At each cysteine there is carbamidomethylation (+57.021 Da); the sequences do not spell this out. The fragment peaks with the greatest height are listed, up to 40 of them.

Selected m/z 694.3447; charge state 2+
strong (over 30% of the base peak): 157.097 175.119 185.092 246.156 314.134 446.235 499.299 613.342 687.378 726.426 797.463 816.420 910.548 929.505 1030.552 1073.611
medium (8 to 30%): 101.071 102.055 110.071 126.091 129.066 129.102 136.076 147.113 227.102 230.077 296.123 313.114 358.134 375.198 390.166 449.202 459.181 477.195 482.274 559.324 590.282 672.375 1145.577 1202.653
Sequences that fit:
  GANDTLEQLAEAR: 99%
Mods: none
Molecular formula: C56H94N18O23
Monoisotopic mass: 1386.6739 Da
Share of listed intensity explained: 40%
Stretches of unproven order: G1-A2
Marked peaks:
101.071	a(2)
102.055	Imm-E
129.066	b(2)
175.119	y(1)
246.156	y(2)
358.134	b(4)
375.198	y(3)
446.235	y(4)
459.181	b(5)
559.324	y(5)
687.378	y(6)
816.420	y(7)
929.505	y(8)
1030.552	y(9)
1145.577	y(10)

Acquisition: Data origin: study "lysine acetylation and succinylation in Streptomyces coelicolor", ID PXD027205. The sample derives from Streptomyces coelicolor. Recorded for this sample: strain: M145; material: mycelium cells; medium: TSB with 50 mM glucose; time: log phase, 2 days. Protease: trypsin. Spectra from Q Exactive HF-X, fragmentation method HCD.